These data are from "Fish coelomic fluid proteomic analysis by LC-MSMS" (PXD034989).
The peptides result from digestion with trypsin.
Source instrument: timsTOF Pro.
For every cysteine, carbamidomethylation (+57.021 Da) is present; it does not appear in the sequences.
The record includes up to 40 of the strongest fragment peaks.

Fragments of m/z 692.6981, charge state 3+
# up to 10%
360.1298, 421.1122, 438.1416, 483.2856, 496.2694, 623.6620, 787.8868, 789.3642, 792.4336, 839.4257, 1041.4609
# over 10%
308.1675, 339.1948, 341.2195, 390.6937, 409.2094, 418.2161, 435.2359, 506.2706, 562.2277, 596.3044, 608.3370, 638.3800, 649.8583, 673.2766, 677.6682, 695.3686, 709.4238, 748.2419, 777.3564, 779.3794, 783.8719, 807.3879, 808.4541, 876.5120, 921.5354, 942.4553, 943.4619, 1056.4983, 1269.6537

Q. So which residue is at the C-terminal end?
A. Arginine (R)

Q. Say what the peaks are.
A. [(435.2359, "y3"), (506.2706, "y4"), (779.3794, "y6"), (942.4553, "y7"), (1056.4983, "y8"), (596.3044, "b6"), (695.3686, "b7"), (808.4541, "b8"), (921.5354, "b9"), (418.2161, "y3-NH3"), (438.1416, "internal NYC"), (608.3370, "internal PKPDAV"), (943.4619, "y7 isotope")]

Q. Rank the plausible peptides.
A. SPKPDAVILVNYCLAYPR
Certainty: 0.99

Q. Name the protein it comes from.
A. Zona pellucida sperm-binding protein 4-like (LOC118492916, A0A8D0CNQ3, Sander lucioperca), residues 419 to 436.

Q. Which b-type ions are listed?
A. b6, b7, b8 and b9.

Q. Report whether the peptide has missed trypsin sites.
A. No missed cleavages.

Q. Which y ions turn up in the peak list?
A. y3, y4, y6, y7 and y8.